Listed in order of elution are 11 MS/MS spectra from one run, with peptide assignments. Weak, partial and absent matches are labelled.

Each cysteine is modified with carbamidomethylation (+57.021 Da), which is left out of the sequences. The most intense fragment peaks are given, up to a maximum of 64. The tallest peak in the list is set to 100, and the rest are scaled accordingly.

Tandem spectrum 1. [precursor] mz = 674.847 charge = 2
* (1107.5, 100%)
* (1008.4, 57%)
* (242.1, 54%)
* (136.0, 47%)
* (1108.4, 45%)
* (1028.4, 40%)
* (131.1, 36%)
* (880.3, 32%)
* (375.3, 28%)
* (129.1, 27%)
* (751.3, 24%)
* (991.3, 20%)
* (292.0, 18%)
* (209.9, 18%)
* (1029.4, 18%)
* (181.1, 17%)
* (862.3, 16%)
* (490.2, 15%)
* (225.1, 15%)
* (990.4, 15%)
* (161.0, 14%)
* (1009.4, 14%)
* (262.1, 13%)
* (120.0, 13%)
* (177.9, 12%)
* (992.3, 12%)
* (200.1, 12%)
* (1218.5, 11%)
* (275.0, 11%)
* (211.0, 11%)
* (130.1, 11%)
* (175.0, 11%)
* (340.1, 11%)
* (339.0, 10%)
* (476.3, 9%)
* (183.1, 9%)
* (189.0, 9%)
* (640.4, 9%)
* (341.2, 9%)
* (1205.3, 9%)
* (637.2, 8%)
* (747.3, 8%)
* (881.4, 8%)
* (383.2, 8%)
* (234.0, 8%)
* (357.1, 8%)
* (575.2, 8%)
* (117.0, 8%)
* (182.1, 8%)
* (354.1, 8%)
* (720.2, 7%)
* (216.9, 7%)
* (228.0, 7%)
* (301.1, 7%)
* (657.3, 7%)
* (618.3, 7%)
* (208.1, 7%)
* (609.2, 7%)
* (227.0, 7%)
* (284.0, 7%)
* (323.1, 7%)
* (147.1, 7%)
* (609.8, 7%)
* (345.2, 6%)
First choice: IQVQENFDLSR
Est. probability: 0.99
Other contenders: -
Formula: C58H93N17O20
Precursor neutral mass: 1347.679 Da
Cleavage: one end was not made by the enzyme
Peak annotations:
175.0: y1
262.1: y2
375.3: y3
490.2: y4
637.2: y5
751.3: y6
880.3: y7
1008.4: y8
1107.5: y9
618.3: y10²⁺
242.1: b2
341.2: b3
357.1: y3-H2O
862.3: y7-H2O
1218.5: y10-NH3
609.2: y10-H2O²⁺
225.1: b2-NH3
323.1: b3-H2O
120.0: Imm-F
881.4: y7 iso1
1009.4: y8 iso1
1108.4: y9 iso1

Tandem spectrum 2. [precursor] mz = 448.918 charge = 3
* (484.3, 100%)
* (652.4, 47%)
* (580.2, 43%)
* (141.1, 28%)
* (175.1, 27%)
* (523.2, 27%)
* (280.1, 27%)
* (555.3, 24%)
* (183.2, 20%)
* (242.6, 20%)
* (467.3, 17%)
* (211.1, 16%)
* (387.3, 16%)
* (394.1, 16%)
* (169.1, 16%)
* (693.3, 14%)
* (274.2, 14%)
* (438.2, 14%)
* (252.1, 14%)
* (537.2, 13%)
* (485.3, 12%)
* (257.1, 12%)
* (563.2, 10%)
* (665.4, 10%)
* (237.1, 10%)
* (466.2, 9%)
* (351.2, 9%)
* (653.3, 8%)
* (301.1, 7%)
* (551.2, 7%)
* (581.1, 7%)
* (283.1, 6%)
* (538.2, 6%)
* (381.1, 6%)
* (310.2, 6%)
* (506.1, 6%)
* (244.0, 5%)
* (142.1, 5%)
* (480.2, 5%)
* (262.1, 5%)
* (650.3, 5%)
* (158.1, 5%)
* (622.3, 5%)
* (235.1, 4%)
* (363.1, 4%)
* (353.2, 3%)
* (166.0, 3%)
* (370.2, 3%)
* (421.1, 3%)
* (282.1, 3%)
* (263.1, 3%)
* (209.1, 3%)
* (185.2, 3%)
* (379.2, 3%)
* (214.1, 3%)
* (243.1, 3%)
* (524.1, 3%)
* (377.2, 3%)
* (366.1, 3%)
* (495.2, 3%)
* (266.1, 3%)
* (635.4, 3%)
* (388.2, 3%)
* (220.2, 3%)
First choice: [Carbamyl]-VHNEGLPAPIVR
Est. probability: 0.90
Other contenders: -
Formula: C59H97N19O17
Precursor neutral mass: 1343.732 Da
Peak annotations:
175.1: y1
274.2: y2
387.3: y3
484.3: y4
242.6: y4²⁺
555.3: y5
652.4: y6
280.1: b2
394.1: b3
523.2: b4
580.2: b5
693.3: b6
257.1: y2-NH3
370.2: y3-NH3
377.2: b3-NH3
506.1: b4-NH3
563.2: b5-NH3
252.1: a2
467.3: y4-NH3 or y9-H2O²⁺
388.2: y3 iso1
485.3: y4 iso1
524.1: b4 iso1
581.1: b5 iso1
653.3: y6 iso1

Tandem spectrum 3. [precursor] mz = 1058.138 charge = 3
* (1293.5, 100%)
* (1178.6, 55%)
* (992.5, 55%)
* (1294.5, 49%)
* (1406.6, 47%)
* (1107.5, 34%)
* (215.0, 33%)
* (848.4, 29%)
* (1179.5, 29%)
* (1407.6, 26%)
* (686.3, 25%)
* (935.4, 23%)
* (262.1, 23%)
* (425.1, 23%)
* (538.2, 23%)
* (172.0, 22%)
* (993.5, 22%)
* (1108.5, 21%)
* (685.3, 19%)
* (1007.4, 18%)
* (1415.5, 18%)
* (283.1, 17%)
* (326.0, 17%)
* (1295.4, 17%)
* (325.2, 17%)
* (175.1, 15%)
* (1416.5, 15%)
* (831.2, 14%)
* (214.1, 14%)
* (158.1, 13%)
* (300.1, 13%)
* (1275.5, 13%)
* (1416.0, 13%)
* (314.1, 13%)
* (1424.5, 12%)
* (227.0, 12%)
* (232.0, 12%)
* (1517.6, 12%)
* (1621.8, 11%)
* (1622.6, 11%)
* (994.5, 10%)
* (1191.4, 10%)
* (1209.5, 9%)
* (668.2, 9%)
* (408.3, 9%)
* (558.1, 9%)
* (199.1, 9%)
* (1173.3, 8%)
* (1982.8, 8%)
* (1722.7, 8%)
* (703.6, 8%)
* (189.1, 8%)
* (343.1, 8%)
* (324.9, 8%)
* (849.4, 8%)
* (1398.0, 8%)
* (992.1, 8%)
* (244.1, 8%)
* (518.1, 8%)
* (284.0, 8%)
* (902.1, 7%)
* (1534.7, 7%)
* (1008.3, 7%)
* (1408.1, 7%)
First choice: [Carbamyl]-NGQPESEDKYGTTTSQLDADGSYFLYSR
Est. probability: 0.65
Other contenders: -
Precursor neutral mass: 3171.392 Da
Peak annotations:
175.1: y1
262.1: y2
425.1: y3
538.2: y4
685.3: y5
848.4: y6
935.4: y7
992.5: y8
1107.5: y9
1178.6: y10
1293.5: y11
1406.6: y12
1534.7: y13
1621.8: y14
1722.7: y15
1415.5: y25²⁺
215.0: b2
172.0: b3²⁺
1191.4: b10
244.1: y2-H2O
1275.5: y11-H2O
1517.6: y13-NH3
326.0: b3-NH3
158.1: b1 or y1-NH3
849.4: y6 iso1
993.5: y8 iso1
1108.5: y9 iso1
1179.5: y10 iso1
1294.5: y11 iso1
1407.6: y12 iso1

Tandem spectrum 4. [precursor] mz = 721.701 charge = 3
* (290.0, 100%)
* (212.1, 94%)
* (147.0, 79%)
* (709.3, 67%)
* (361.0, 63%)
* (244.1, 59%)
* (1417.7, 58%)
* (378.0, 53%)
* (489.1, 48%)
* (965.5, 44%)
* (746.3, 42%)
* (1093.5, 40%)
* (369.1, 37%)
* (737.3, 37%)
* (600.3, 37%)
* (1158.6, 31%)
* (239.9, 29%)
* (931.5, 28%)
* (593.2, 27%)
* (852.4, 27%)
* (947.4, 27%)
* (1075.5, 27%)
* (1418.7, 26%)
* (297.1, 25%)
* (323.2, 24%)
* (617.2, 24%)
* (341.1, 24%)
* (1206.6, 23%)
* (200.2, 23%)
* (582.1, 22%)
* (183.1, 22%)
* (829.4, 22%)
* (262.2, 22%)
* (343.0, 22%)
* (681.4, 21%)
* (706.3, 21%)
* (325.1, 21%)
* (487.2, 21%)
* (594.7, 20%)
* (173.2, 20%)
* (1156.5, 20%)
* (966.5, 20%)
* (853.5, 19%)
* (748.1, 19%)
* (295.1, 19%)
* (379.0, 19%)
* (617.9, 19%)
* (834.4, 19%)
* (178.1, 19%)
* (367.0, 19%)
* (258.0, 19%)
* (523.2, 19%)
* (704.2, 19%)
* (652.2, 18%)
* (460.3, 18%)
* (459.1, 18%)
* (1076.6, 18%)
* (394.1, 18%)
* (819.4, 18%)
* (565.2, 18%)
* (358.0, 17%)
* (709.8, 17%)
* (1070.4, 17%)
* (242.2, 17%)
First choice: [Carbamyl]-MDAQQEPNIQLDHLNLLK
Est. probability: 0.85
Other contenders: -
Formula: C92H151N27O31S
Precursor neutral mass: 2162.081 Da
Peak annotations:
147.0: y1
487.2: y4
244.1: y4²⁺
600.3: y5
737.3: y6
369.1: y6²⁺
852.4: y7
965.5: y8
1093.5: y9
1206.6: y10
1417.7: y12
709.3: y12²⁺
290.0: b2
361.0: b3
489.1: b4
617.2: b5
746.3: b6
1070.4: b9
242.2: y2-H2O
834.4: y7-H2O
947.4: y8-H2O
343.0: b3-H2O
262.2: a2
966.5: y8 iso1
1418.7: y12 iso1

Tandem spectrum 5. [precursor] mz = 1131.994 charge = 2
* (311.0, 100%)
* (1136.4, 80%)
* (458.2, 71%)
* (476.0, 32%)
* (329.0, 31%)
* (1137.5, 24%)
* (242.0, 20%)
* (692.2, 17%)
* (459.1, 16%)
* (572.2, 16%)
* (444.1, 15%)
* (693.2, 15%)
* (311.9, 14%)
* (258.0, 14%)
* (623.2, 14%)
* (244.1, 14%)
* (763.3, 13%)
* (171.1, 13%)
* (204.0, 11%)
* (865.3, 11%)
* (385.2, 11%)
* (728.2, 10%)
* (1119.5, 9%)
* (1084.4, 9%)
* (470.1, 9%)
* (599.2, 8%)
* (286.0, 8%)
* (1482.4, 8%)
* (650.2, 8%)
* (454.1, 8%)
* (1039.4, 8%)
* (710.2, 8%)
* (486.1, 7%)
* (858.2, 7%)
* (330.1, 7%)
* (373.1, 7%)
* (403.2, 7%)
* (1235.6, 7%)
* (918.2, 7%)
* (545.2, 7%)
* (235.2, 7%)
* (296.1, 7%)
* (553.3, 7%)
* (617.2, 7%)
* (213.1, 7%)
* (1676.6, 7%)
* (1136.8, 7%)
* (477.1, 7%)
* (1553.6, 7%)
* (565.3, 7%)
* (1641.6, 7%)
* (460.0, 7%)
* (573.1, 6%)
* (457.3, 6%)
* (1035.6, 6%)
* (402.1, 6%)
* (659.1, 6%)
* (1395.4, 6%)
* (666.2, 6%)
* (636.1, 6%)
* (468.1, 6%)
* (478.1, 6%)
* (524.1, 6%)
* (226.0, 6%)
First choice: [Formyl]-AAASFFSASCVPCADQSSFPK
Est. probability: 0.90
Other contenders: -
Formula: C98H143N25O33S2
Precursor neutral mass: 2261.973 Da
Peak annotations:
244.1: y2
565.3: y5
1039.4: y9
1136.4: y10
1235.6: y11
1395.4: y12
1482.4: y13
1553.6: y14
171.1: b2
242.0: b3
329.0: b4
476.0: b5
623.2: b6
710.2: b7
226.0: y2-H2O
373.1: y3-H2O
1119.5: y10-NH3
311.0: b4-H2O
458.2: b5-H2O
692.2: b7-H2O
763.3: b8-H2O
459.1: b5-H2O iso1
477.1: b5 iso1

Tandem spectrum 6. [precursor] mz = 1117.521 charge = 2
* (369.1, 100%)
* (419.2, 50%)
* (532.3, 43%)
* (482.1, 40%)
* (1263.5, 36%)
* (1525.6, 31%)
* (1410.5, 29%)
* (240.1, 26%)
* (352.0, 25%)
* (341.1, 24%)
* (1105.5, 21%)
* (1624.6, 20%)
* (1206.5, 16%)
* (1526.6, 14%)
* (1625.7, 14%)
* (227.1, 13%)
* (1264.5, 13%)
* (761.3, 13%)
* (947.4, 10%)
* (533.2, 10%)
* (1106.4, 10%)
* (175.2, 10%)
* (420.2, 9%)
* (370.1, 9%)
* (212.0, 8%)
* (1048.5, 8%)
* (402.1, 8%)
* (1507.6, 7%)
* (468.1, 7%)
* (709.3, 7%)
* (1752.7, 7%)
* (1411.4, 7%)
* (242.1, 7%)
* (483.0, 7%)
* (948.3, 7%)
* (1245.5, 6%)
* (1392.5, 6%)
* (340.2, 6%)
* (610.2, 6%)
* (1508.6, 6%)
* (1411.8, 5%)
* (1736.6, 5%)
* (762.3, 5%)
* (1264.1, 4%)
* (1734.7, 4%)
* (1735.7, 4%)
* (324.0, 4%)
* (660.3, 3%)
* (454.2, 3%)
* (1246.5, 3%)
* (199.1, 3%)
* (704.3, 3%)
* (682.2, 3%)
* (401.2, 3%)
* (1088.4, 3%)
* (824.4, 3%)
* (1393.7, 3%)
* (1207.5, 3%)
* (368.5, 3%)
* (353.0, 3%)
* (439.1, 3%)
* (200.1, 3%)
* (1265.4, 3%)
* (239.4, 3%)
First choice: [Formyl]-NPELQVDFGTGTGEGGDIPFR
Est. probability: 0.90
Other contenders: -
Formula: C97H144N26O35
Precursor neutral mass: 2233.027 Da
Peak annotations:
175.2: y1
419.2: y3
532.3: y4
704.3: y6
761.3: y7
947.4: y9
1048.5: y10
1105.5: y11
1206.5: y12
1263.5: y13
1410.5: y14
1525.6: y15
1624.6: y16
1752.7: y17
240.1: b2
369.1: b3
482.1: b4
610.2: b5
709.3: b6
824.4: b7
401.2: y3-H2O
402.1: y3-NH3
1088.4: y11-NH3
1245.5: y13-H2O
1392.5: y14-H2O
1507.6: y15-H2O
1734.7: y17-H2O
352.0: b3-NH3
212.0: a2
341.1: a3
454.2: a4
353.0: b3-NH3 iso1
370.1: b3 iso1
420.2: y3 iso1
483.0: b4 iso1
533.2: y4 iso1
762.3: y7 iso1
948.3: y9 iso1
1106.4: y11 iso1
1207.5: y12 iso1
1393.7: y14-H2O iso1
1411.4: y14 iso1
1526.6: y15 iso1
1625.7: y16 iso1

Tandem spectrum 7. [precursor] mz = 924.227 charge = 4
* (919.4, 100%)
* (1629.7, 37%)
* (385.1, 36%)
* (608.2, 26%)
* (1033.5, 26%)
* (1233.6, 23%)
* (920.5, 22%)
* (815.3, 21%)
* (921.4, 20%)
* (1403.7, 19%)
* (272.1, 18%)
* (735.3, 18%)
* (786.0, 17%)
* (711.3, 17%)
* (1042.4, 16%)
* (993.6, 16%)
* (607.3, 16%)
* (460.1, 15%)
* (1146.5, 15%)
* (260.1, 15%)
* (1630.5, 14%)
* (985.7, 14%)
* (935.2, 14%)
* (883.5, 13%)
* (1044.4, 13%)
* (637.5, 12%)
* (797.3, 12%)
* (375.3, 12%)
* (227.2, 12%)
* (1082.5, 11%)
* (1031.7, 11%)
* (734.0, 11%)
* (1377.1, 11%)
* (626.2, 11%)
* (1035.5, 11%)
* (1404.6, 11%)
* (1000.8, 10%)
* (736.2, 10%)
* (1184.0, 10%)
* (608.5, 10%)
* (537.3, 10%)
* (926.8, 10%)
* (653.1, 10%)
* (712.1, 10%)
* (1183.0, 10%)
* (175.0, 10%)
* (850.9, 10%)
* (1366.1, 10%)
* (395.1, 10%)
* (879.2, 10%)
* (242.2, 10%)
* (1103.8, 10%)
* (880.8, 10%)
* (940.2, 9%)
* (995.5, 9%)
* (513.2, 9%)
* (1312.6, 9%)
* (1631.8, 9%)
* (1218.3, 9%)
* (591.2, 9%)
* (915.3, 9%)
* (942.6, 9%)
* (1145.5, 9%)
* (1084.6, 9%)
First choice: [Carbamyl]-LPMIQLGFCIIHAENGVKPEGLSLNPSQFLGDR
Est. probability: 0.85
Other contenders: -
Formula: C164H261N45O48S2
Precursor neutral mass: 3692.879 Da
Peak annotations:
175.0: y1
460.1: y4
607.3: y5
735.3: y6
919.4: y8
1033.5: y9
1146.5: y10
1233.6: y11
1403.7: y13
1629.7: y15
1183.0: y22²⁺
385.1: b3
626.2: b5
734.0: b12²⁺
272.1: y2-H2O
1312.6: b11-NH3
736.2: y6 iso1
920.5: y8 iso1
1404.6: y13 iso1

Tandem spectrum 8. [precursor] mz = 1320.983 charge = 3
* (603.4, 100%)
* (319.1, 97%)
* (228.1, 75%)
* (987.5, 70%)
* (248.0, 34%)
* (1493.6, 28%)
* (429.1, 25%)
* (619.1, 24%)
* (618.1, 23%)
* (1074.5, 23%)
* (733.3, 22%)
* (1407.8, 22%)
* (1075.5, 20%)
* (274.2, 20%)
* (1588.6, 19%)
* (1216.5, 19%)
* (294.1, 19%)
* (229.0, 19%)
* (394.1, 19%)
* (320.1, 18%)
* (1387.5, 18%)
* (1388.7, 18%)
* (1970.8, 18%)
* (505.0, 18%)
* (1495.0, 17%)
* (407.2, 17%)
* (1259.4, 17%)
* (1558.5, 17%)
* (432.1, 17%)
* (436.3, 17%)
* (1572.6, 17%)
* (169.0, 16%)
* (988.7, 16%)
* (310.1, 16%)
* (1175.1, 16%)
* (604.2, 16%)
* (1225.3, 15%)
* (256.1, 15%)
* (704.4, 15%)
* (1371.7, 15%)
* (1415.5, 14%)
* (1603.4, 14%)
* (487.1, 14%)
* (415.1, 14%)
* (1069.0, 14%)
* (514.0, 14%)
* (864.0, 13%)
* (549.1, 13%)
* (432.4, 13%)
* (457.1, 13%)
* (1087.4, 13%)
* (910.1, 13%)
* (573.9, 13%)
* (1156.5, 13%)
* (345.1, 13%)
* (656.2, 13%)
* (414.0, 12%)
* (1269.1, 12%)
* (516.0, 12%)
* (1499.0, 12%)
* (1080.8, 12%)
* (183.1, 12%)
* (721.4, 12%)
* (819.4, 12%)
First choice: SCALWDLEEDTEYIVHVQAISIQ[Deamidated]GQSPASEPVLFK
Est. probability: 0.70
Other contenders: SCALWDLEEDTEYIVHVQAISIQGQ[Deamidated]SPASEPVLFK - 0.10; SCALWDLEEDTEYIVHVQ[Deamidated]AISIQGQSPASEPVLFK - 0.10
Precursor neutral mass: 3959.927 Da
Peak annotations for the leading candidate:
294.1: y2
407.2: y3
603.4: y5
819.4: y7
987.5: y9
1074.5: y10
1588.6: y15
1069.0: y20²⁺
1175.1: y22²⁺
1493.6: y27²⁺
1558.5: y28²⁺
248.0: b2
319.1: b3
432.1: b4
618.1: b5
733.3: b6
414.0: b4-H2O
604.2: y5 iso1

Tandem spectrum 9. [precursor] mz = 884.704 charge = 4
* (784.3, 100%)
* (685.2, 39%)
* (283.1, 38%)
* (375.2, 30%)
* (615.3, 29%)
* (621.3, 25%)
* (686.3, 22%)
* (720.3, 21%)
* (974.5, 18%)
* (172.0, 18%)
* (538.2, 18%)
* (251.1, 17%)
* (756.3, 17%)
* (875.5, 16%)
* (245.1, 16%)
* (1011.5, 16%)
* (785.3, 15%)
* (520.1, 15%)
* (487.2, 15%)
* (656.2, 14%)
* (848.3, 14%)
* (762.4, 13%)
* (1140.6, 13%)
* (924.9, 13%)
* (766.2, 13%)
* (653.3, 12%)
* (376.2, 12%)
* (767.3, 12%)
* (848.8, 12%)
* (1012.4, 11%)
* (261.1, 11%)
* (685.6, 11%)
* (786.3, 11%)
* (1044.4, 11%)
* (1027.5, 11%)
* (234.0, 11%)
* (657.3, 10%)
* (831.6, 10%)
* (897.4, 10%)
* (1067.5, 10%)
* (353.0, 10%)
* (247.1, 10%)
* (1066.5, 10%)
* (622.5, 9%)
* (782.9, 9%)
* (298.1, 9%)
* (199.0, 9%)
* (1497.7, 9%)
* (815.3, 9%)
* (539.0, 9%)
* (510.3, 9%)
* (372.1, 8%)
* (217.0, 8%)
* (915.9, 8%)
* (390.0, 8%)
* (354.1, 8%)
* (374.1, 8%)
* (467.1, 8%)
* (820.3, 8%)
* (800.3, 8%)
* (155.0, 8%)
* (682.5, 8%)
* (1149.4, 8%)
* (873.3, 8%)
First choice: LHTDAFVPGQPFELQFLVLENEYQVFVNNK
Est. probability: 0.90
Other contenders: -
Formula: C166H243N39O47
Precursor neutral mass: 3534.787 Da
Peak annotations:
261.1: y2
375.2: y3
621.3: y5
720.3: y6
848.3: y7
1011.5: y8
1140.6: y9
251.1: b2
467.1: b4
538.2: b5
685.2: b6
784.3: b7
1066.5: b10
520.1: b5-H2O
234.0: b4²⁺ or b2-NH3
785.3: b7 iso1
1012.4: y8 iso1

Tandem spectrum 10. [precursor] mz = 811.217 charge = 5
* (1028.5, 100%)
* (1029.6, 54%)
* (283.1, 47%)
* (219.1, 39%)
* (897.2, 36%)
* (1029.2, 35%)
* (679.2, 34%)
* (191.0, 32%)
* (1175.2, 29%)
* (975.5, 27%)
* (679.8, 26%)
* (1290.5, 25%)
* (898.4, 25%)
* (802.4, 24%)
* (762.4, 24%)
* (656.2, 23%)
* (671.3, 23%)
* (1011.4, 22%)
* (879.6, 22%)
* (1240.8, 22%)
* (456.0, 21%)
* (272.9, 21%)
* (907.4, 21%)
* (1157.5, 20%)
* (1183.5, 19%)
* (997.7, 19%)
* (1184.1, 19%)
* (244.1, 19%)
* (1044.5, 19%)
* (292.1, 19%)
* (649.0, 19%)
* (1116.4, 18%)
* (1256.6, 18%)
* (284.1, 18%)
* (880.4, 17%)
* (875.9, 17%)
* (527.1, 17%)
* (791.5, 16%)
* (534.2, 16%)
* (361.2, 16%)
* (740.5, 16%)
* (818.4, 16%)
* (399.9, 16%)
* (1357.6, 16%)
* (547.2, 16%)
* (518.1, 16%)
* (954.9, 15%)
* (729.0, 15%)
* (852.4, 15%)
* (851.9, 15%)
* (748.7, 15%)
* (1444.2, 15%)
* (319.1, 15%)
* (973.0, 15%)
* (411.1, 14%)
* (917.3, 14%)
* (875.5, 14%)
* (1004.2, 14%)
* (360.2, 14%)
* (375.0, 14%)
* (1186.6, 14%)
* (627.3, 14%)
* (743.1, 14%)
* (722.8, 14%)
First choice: AFVPGQPFELQFLVLENEYQVFVNSKPICQFAHR
Est. probability: 0.90
Other contenders: -
Formula: C190H279N47O50S
Precursor neutral mass: 4051.049 Da
Cleavage: one end was not made by the enzyme
Peak annotations:
818.4: y6
1028.5: y8
1357.6: y11
802.4: y13²⁺
997.7: y16²⁺
1183.5: y19²⁺
219.1: b2
191.0: a2
1186.6: a11
679.2: y11²⁺ or b7-H2O

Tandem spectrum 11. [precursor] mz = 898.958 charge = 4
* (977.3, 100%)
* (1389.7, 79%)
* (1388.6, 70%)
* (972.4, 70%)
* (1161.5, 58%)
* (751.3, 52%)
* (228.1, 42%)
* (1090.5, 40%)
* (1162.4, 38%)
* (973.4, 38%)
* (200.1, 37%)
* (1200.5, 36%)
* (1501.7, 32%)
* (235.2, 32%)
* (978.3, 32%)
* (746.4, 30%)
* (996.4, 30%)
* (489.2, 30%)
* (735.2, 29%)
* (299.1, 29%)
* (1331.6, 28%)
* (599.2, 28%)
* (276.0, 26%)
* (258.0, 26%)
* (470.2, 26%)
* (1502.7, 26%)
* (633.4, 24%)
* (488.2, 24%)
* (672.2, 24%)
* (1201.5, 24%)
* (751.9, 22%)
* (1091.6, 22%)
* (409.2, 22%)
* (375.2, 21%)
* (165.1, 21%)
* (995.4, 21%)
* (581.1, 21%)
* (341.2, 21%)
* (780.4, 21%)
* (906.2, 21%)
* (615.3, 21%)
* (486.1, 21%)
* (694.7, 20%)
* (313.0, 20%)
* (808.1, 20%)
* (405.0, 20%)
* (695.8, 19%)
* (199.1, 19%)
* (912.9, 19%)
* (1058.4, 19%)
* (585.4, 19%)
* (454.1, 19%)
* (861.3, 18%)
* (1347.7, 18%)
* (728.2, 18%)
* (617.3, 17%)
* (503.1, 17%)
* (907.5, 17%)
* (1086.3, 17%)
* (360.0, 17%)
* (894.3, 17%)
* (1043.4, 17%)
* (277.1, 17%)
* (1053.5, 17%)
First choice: KLDLN[Deamidated]SDGQLDFQEFLNLIGGLAIACHESFVK
Est. probability: 0.90
Other contenders: KLDLNSDGQ[Deamidated]LDFQEFLNLIGGLAIACHESFVK - 0.05
Formula: C161H250N40O51S
Precursor neutral mass: 3591.803 Da
Peak annotations for the leading candidate:
746.4: y6
977.3: y8
489.2: y8²⁺
1090.5: y9
1161.5: y10
581.1: y10²⁺
1331.6: y12
1388.6: y13
694.7: y13²⁺
1501.7: y14
751.3: y14²⁺
808.1: y15²⁺
470.2: b4
585.4: b5
672.2: b6
972.4: b9
1200.5: b11
1347.7: b12
228.1: y2-H2O
375.2: y3-H2O
728.2: y6-H2O
995.4: y18²⁺ or b27³⁺
894.3: precursor-H2O⁴⁺
973.4: b9 iso1
978.3: y8 iso1
1091.6: y9 iso1
1162.4: y10 iso1
1201.5: b11 iso1
1502.7: y14 iso1

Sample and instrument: Digestion was done with trypsin. Ion dissociation was performed by HCD. Low-resolution MS/MS; allow 0.5 m/z on fragment masses.